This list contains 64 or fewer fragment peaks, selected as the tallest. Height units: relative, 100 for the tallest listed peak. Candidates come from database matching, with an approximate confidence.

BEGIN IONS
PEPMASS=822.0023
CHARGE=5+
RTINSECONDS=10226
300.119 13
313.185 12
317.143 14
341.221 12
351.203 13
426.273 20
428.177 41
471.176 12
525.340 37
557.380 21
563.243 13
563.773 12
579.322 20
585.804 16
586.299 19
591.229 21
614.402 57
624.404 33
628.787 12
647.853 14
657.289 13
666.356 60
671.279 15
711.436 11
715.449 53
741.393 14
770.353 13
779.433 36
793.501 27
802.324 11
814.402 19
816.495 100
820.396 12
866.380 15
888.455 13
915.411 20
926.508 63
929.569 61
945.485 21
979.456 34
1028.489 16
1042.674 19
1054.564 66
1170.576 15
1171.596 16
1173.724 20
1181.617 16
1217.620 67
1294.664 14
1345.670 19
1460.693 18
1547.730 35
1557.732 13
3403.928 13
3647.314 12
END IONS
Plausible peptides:
  TNAPHSATAQFFINVVDNDFLNFSSPTPQGFGYAVFGK - tentative, 60%
  none of these - tentative, 40%
Measured neutral mass: 4104.975 Da
Peak annotations: y3 = 351.203; b11++ = 563.773; y11++ = 585.804; b12-NH3++ = 628.787; y7 = 741.393; y8 = 888.455; y9 = 945.485; b10 = 979.456; y11 = 1170.576

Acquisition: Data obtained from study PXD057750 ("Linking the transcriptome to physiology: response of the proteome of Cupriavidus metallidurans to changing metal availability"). The sample originates from Cupriavidus metallidurans CH34. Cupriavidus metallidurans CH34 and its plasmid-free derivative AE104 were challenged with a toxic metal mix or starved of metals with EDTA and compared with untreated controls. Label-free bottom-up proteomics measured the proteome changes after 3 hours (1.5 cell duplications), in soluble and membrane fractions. The proteins were cleaved with trypsin. Fragmentation by HCD; spectra measured on Orbitrap Exploris 480.